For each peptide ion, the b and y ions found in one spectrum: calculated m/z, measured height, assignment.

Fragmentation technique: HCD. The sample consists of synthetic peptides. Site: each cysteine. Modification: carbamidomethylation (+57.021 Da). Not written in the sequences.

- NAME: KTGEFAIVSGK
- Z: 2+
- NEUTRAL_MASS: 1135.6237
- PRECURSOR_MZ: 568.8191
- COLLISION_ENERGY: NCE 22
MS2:
147.113 ... 9.5 y_1
204.134 ... 15.9 y_2
230.150 ... 23.8 b_2
291.166 ... 36.5 y_3
390.235 ... 19.1 y_4
416.214 ... 9.5 b_4
503.319 ... 6.4 y_5
504.772 ... 4.8 y_10^2+
574.356 ... 9.5 y_6
634.320 ... 6.4 b_6
721.424 ... 17.5 y_7
747.404 ... 12.7 b_7
846.472 ... 15.9 b_8
850.467 ... 3.2 y_8
907.488 ... 42.9 y_9
933.504 ... 7.9 b_9
990.525 ... 12.7 b_10
1008.536 ... 100.0 y_10

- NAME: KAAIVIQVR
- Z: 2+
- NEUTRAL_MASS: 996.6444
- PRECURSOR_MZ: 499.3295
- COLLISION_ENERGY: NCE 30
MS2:
175.119 ... 8.0 y_1
200.139 ... 15.0 b_2
271.176 ... 9.0 b_3
274.187 ... 3.0 y_2
384.261 ... 12.0 b_4
402.246 ... 8.0 y_3
483.329 ... 7.0 b_5
515.330 ... 32.0 y_4
596.413 ... 3.0 b_6
614.398 ... 70.0 y_5
724.472 ... 2.0 b_7
727.482 ... 38.0 y_6
798.520 ... 100.0 y_7
869.557 ... 94.0 y_8

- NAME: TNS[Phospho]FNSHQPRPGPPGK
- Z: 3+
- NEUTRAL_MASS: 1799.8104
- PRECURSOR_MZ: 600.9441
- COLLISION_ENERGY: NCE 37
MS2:
147.113 ... 37.0 y_1
204.134 ... 14.0 y_2
216.098 ... 20.0 b_2
301.187 ... 22.0 y_3
398.240 ... 11.0 y_4
403.238 ... 17.0 y_8^2+
535.796 ... 15.0 y_10^2+
552.314 ... 17.0 y_6
579.312 ... 20.0 y_11^2+
636.334 ... 24.0 y_12^2+
702.296 ... 8.0 b_12^2+
709.868 ... 18.0 y_13^2+
805.468 ... 100.0 y_8
933.526 ... 30.0 y_9

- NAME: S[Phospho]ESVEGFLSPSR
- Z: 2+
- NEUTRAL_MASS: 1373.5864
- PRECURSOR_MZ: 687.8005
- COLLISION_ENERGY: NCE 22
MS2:
175.119 ... 5.0 y_1
297.048 ... 13.0 b_2
359.204 ... 53.0 y_3
384.080 ... 12.0 b_3
446.236 ... 86.0 y_4
483.149 ... 11.0 b_4
559.320 ... 44.0 y_5
612.191 ... 14.0 b_5
706.388 ... 23.0 y_6
763.410 ... 82.0 y_7
892.452 ... 100.0 y_8
929.365 ... 7.0 b_8
991.521 ... 20.0 y_9
1016.397 ... 10.0 b_9
1078.553 ... 18.0 y_10

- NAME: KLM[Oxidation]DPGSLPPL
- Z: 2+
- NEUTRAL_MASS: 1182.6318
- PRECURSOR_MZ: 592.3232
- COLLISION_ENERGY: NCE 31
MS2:
229.155 ... 37.0 y_2
326.207 ... 100.0 y_3
389.222 ... 2.0 b_3
478.250 ... 1.0 b_9^2+
504.249 ... 7.0 b_4
658.323 ... 1.0 b_6
745.355 ... 10.0 b_7
858.439 ... 49.0 b_8
955.492 ... 2.0 b_9

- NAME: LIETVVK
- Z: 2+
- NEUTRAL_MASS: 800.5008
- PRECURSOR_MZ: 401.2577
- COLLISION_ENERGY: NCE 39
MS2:
147.113 ... 82.0 y_1
227.175 ... 14.0 b_2
246.181 ... 100.0 y_2
345.250 ... 20.0 y_3
446.297 ... 23.0 y_4
575.340 ... 29.0 y_5
688.424 ... 11.0 y_6

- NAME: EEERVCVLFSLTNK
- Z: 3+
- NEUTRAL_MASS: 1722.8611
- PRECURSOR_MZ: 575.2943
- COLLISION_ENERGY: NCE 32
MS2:
147.113 ... 35.0 y_1
261.156 ... 28.0 y_2
362.203 ... 33.0 y_3
402.171 ... 12.0 b_6^2+
475.287 ... 23.0 y_4
562.320 ... 70.0 y_5
625.298 ... 42.0 b_10^2+
643.305 ... 7.0 b_5
709.388 ... 100.0 y_6
733.395 ... 15.0 y_12^2+
803.335 ... 24.0 b_6
822.472 ... 38.0 y_7
902.404 ... 36.0 b_7
921.540 ... 8.0 y_8
1015.488 ... 11.0 b_8

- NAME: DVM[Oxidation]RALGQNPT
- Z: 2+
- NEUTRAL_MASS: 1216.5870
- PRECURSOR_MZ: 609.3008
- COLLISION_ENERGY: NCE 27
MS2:
215.103 ... 3.0 b_2
217.118 ... 100.0 y_2
331.161 ... 15.0 y_3
444.224 ... 2.0 b_8^2+
501.245 ... 6.0 b_9^2+
516.241 ... 2.0 y_5
518.239 ... 2.0 b_4
549.772 ... 1.0 b_10^2+
589.276 ... 4.0 b_5
702.360 ... 14.0 b_6
759.382 ... 3.0 b_7
887.440 ... 13.0 b_8
1001.483 ... 33.0 b_9

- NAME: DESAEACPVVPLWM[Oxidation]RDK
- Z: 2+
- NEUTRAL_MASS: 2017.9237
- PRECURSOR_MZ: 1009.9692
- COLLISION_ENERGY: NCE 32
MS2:
147.113 ... 3.0 y_1
245.077 ... 21.0 b_2
332.109 ... 17.0 b_3
403.146 ... 11.0 b_4
418.241 ... 5.0 y_3
530.784 ... 1.0 y_8^2+
532.189 ... 22.0 b_5
565.276 ... 5.0 y_4
603.226 ... 26.0 b_6
628.845 ... 7.0 y_10^2+
708.860 ... 8.0 y_11^2+
744.379 ... 4.0 y_12^2+
751.356 ... 9.0 y_5
763.256 ... 15.0 b_7
808.900 ... 3.0 y_13^2+
860.309 ... 1.0 b_8
864.440 ... 3.0 y_6
887.934 ... 2.0 y_15^2+
952.456 ... 2.0 y_16^2+
959.378 ... 6.0 b_9
961.492 ... 100.0 y_7
1058.446 ... 4.0 b_10
1060.561 ... 19.0 y_8
1159.629 ... 4.0 y_9
1256.682 ... 71.0 y_10
1416.713 ... 17.0 y_11
1487.750 ... 12.0 y_12
1616.792 ... 3.0 y_13
1687.829 ... 1.0 y_14
1774.861 ... 1.0 y_15

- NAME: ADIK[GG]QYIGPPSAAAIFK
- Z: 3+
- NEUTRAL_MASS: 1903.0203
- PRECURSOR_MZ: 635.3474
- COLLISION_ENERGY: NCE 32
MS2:
147.113 ... 11.0 y_1
187.071 ... 8.0 b_2
204.136 ... 1.0 y_3^2+
294.181 ... 11.0 y_2
300.155 ... 4.0 b_3
402.734 ... 18.0 y_8^2+
407.265 ... 6.0 y_3
417.211 ... 2.0 b_6^2+
451.261 ... 63.0 y_9^2+
478.302 ... 7.0 y_4
479.771 ... 3.0 y_10^2+
536.313 ... 2.0 y_11^2+
542.293 ... 8.0 b_4
549.340 ... 8.0 y_5
599.317 ... 4.0 b_10^2+
620.377 ... 9.0 y_6
670.352 ... 14.0 b_5
707.409 ... 18.0 y_7
802.943 ... 2.0 y_14^2+
804.461 ... 100.0 y_8
833.415 ... 27.0 b_6
901.514 ... 32.0 y_9
946.499 ... 5.0 b_7
958.536 ... 63.0 y_10
1003.521 ... 11.0 b_8
1071.620 ... 7.0 y_11
1234.683 ... 4.0 y_12

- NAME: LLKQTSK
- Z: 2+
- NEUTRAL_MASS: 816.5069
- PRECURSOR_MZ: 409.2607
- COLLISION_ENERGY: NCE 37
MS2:
147.113 ... 36.0 y_1
227.175 ... 9.0 b_2
234.145 ... 31.0 y_2
296.177 ... 9.0 y_5^2+
335.193 ... 64.0 y_3
352.719 ... 12.0 y_6^2+
463.251 ... 53.0 y_4
483.329 ... 6.0 b_4
591.346 ... 100.0 y_5
704.430 ... 41.0 y_6

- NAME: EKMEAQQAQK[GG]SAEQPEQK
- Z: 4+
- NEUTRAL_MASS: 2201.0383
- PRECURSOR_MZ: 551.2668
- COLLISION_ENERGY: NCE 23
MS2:
147.113 ... 2.0 y_1
251.137 ... 19.0 y_4^2+
258.145 ... 3.0 b_2
275.171 ... 5.0 y_2
295.136 ... 1.0 b_5^2+
315.166 ... 2.0 y_5^2+
359.165 ... 6.0 b_6^2+
379.688 ... 3.0 y_6^2+
404.214 ... 2.0 y_3
423.195 ... 13.0 b_7^2+
453.228 ... 4.0 y_11^3+
458.722 ... 13.0 y_8^2+
495.915 ... 4.0 y_12^3+
501.267 ... 100.0 y_4
518.228 ... 4.0 b_4
522.743 ... 4.0 b_9^2+
525.247 ... 9.0 b_13^3+
538.601 ... 3.0 y_13^3+
567.934 ... 6.0 b_14^3+
579.791 ... 17.0 y_9^2+
589.265 ... 6.0 b_5
629.325 ... 12.0 y_5
643.299 ... 2.0 b_16^3+
643.812 ... 38.0 b_10^2+
648.974 ... 4.0 y_16^3+
679.339 ... 56.0 y_11^2+
687.328 ... 2.0 b_11^2+
717.324 ... 10.0 b_6
722.846 ... 8.0 b_12^2+
743.368 ... 25.0 y_12^2+
758.368 ... 12.0 y_6
787.367 ... 22.0 b_13^2+
807.398 ... 1.0 y_13^2+
829.405 ... 5.0 y_7
845.382 ... 5.0 b_7
851.397 ... 6.0 b_14^2+
916.437 ... 7.0 y_8
1044.478 ... 1.0 b_9